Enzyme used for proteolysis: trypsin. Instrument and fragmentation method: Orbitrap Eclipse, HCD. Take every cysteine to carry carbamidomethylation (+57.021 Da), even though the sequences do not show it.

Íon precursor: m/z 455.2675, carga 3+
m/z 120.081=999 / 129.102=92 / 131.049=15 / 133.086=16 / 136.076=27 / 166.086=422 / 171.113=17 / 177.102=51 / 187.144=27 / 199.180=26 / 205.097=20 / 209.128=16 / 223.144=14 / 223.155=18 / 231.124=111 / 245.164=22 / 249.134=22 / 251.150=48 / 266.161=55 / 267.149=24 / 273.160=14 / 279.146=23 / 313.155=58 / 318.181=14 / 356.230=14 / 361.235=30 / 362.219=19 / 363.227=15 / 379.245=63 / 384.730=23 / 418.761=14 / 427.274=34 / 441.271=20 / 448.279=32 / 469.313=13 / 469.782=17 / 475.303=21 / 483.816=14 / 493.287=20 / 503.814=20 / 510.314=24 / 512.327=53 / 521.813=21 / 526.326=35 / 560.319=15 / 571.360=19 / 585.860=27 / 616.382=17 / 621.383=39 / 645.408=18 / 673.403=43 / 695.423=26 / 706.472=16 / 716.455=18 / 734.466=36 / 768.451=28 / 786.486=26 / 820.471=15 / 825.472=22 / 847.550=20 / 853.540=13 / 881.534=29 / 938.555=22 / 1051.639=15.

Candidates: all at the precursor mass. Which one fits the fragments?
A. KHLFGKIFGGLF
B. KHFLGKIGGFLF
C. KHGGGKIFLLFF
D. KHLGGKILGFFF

KHLGGKILGFFF, choice D. Ion matches (b and y): 4 for A, 6 for B, 8 for C and 10 for D.

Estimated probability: 99%
Interpreted peaks: 120.081 -> immonium F, 166.086 -> y1, 171.113 -> internal LG, 177.102 -> internal GF-CO, 205.097 -> internal GF, 223.155 -> internal HL-CO, 249.134 -> b2-NH3, 251.150 -> internal HL, 266.161 -> b2, 313.155 -> y2, 318.181 -> internal LGF, 356.230 -> internal LGGK, 361.235 -> b3-H2O, 362.219 -> b3-NH3, 379.245 -> b3, 493.287 -> b5, 526.326 -> b10++, 621.383 -> b6, 706.472 -> a7, 716.455 -> b7-H2O, 734.466 -> b7, 847.550 -> b8, 1051.639 -> b10